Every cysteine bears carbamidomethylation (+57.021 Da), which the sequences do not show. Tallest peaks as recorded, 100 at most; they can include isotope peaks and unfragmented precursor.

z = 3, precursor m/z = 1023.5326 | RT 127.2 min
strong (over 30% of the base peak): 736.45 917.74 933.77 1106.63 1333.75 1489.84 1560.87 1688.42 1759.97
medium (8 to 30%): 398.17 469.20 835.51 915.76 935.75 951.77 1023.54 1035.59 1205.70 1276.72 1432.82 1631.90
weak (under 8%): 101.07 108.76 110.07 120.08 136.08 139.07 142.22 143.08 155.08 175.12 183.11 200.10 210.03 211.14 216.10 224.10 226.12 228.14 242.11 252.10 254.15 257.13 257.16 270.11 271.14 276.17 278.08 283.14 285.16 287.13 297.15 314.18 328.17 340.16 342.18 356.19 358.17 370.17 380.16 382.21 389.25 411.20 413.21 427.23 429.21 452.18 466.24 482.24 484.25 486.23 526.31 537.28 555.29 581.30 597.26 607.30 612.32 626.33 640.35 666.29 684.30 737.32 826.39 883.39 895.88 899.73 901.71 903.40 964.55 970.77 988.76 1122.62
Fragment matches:
ion	m/z
imm. Q	101.07
imm. H	110.07
internal AA	143.08
y1	175.12
internal AQ	200.10
internal PL	211.14
internal QS	216.10
a3	242.11
b3-H2O	252.10
b3	270.11
internal AQA	271.14
y2	276.17
internal AGGV	285.16
internal SAQ	287.13
internal SAQA	358.17
a4	370.17
b4-H2O	380.16
y3	389.25
b4	398.17
b5-NH3	452.18
b5	469.20
y4	526.31
b6	597.26
b7-H2O	666.29
b7	684.30
y6	736.45
b8-H2O	737.32
y7	835.51
b10	883.39
y8	964.55
y9	1035.59
y10	1106.63
y11	1205.70
y12	1276.72
y13	1333.75
y14	1432.82
y15	1489.84
y16	1560.87
y17	1631.90
y19	1759.97
Top candidate: (pyro)-QSAQAQSAAGAAAGGVAGAAGVGAVAAEVPLHLTR (99%)
Mass error: -1.3 ppm
Intensity explained: 66%
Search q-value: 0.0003
Protein's organism: Chlamydomonas reinhardtii
Order taken from the database: Q1-A3, A8-G10, A11-V16, A17-G18, P30-L31

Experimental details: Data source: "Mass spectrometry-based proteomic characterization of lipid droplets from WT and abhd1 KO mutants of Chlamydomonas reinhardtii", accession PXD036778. The sample analysed here came from Chlamydomonas reinhardtii. Recorded for this sample: material: isolated lipid droplets; treatment: nitrogen starvation; genotype: wild type. Proteins were subjected to digestion with trypsin. Analysis was carried out on Q Exactive HF.